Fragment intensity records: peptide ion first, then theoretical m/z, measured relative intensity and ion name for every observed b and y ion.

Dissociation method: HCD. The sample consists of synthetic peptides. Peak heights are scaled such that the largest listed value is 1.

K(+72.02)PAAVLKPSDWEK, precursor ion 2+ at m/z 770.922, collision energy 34
BEGIN PEAKS
147.113 | 0.44 y1;
276.155 | 0.15 y2;
298.176 | 0.25 b2;
369.213 | 0.77 b3;
440.250 | 0.36 b4;
462.235 | 0.26 y3;
539.319 | 0.32 b5;
577.262 | 0.04 y4;
586.819 | 0.06 y10^2;
652.403 | 0.12 b6;
664.294 | 0.05 y5;
670.864 | 0.43 y12^2;
761.346 | 1.00 y6;
780.498 | 0.09 b7;
889.441 | 0.36 y7;
1002.525 | 0.45 y8;
1079.609 | 0.05 b10;
1101.594 | 0.35 y9;
1172.631 | 0.25 y10;
1243.668 | 0.27 y11;
1265.689 | 0.05 b11;
1340.721 | 0.17 y12
END PEAKS

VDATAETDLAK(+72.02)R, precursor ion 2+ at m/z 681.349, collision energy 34
BEGIN PEAKS
175.119 | 0.38 y1;
215.103 | 0.62 b2;
286.140 | 0.28 b3;
375.235 | 0.12 y2;
387.187 | 0.11 b4;
446.272 | 0.23 y3;
458.225 | 0.02 b5;
559.356 | 0.43 y4;
674.383 | 0.28 y5;
775.431 | 0.78 y6;
904.473 | 0.89 y7;
975.511 | 1.00 y8;
1076.558 | 0.43 y9;
1147.595 | 0.24 y10;
1262.622 | 0.22 y11
END PEAKS

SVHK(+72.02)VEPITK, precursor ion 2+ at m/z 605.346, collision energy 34
BEGIN PEAKS
147.113 | 0.23 y1;
187.108 | 0.04 b2;
248.160 | 0.56 y2;
324.167 | 0.38 b3;
361.245 | 0.03 y3;
376.701 | 0.04 b6^2;
425.227 | 0.15 b7^2;
443.766 | 0.01 y7^2;
458.297 | 0.48 y4;
481.769 | 0.01 b8^2;
512.295 | 1.00 y8^2;
524.283 | 0.35 b4;
532.293 | 0.02 b9^2;
561.830 | 0.04 y9^2;
587.340 | 0.11 y5;
623.351 | 0.26 b5;
686.408 | 0.30 y6;
752.394 | 0.41 b6;
849.446 | 0.05 b7;
886.524 | 0.47 y7;
962.531 | 0.09 b8;
1023.583 | 0.17 y8;
1063.578 | 0.01 b9
END PEAKS

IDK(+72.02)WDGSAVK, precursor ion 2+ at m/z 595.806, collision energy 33
BEGIN PEAKS
147.113 | 0.29 y1;
229.118 | 0.22 b2;
246.181 | 0.10 y2;
317.218 | 0.08 y3;
404.250 | 0.04 y4;
429.234 | 0.30 b3;
461.272 | 0.43 y5;
481.751 | 0.18 y8^2;
539.264 | 0.02 y9^2;
576.299 | 0.57 y6;
615.314 | 0.02 b4;
762.378 | 1.00 y7;
874.394 | 0.01 b7;
962.494 | 0.41 y8;
1077.521 | 0.69 y9
END PEAKS